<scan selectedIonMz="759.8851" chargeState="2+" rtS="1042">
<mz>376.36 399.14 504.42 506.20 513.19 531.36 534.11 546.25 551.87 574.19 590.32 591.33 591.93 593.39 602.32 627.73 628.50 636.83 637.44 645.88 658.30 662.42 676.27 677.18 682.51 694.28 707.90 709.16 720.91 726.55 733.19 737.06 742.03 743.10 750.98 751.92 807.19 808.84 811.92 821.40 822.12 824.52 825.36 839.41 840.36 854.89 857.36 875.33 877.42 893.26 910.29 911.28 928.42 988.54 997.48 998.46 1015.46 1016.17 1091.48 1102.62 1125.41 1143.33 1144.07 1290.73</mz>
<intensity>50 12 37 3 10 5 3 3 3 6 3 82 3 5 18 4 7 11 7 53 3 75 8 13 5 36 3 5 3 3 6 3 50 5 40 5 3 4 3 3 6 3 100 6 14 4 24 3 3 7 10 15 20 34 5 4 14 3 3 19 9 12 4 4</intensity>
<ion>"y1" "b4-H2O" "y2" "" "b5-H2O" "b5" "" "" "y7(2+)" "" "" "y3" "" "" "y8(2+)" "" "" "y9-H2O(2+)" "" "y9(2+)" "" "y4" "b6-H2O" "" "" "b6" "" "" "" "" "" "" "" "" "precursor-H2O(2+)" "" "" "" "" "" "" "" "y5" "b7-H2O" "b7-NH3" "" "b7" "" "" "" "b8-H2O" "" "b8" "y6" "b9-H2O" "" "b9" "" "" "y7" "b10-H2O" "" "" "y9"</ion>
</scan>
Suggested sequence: DISTNYYASQK[TMT6plex]
Confidence in the match: 99%
Modifications: a TMT 6/10/11-plex tag on K11; Calculated monoisotopic mass: 1517.7565 Da; Explained intensity: 76%; Bonds covered: 9 of 10; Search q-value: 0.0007; Order taken from the database: D1-I2

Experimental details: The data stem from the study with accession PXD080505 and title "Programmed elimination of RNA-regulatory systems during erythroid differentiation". Species in the dataset: Homo sapiens and Mus musculus. Sorted reticulocytes lysed in urea, reduced/alkylated, chloroform-methanol precipitated, Trypsin/LysC digested, TMT labeled, pooled, basic pH reversed-phase fractionated (12 fractions), nanoLC on Accucore C18, Orbitrap Lumos/Ascend with FAIMS in SPS-MS3 mode. The sample: material: sorted blood reticulocytes; method: TMT multiplexed, SPS-MS3 with FAIMS; fraction: BPRP fraction 08. The proteins were cleaved with trypsin. The method of fragmentation was CID. The fragment scans are low resolution (about ±0.5 m/z).